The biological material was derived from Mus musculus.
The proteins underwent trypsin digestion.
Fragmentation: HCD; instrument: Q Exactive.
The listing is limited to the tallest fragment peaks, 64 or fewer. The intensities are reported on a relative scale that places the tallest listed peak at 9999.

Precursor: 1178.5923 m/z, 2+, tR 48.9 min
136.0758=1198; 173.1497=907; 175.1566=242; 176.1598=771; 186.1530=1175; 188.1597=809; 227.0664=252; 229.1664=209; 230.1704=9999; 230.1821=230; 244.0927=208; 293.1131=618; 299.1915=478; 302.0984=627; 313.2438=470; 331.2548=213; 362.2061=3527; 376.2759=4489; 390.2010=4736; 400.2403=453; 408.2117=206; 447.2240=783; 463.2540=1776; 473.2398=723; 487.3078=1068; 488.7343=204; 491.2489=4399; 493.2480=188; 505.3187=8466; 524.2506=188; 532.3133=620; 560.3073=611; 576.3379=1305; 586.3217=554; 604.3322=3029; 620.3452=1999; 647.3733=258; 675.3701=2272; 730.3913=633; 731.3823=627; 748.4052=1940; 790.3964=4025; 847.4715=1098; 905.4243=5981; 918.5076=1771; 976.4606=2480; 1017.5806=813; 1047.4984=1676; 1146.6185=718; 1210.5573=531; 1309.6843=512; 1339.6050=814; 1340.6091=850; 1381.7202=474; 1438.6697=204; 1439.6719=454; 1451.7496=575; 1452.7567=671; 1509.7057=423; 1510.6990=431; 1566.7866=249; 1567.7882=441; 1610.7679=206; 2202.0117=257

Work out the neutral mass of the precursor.
Mass (neutral) 2355.170 Da, computed as (m/z − 1.00728) × 2.

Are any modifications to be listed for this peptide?
Yes. Modification list: a TMT 6/10/11-plex tag on the N-terminus, carbamidomethylation on C1 and a TMT 6/10/11-plex tag on K17.

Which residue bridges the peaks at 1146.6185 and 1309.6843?
The match is tyrosine (Y): gap 163.0658, residue mass 163.0633.

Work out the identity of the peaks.
230.17: whole tag
505.32: y2
905.42: b6
390.20: b1
376.28: y1
491.25: b2
790.40: b5
362.21: a1
604.33: b3
976.46: b7
675.37: b4
620.35: y3
748.41: y4
463.25: a2
918.51: y6
1047.50: b8
576.34: a3
136.08: Y immonium
847.47: y5
487.31: y2-18
1340.61: b10 M+1
1339.61: b10
1017.58: y7
473.24: b2-18
1146.62: y8
1452.76: y11 M+1
730.39: y4-18
731.38: y4-17
302.10: int. ADD
293.11: int. YE
1451.75: y11
586.32: b3-18
1210.56: b9
1309.68: y9
1567.79: y12 M+1
1510.70: b12 M+1
1509.71: b12
647.37: a4
1566.79: y12
244.09: int. QD
1438.67: b11

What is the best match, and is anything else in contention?
(tmt)-C(cam)TLADDAAYEVAVQDEK(tmt), 99%

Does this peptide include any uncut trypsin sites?
Missed cleavages: none.

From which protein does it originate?
Myosin-binding protein C, fast-type (Mybpc2, Q5XKE0), residues 313 to 329.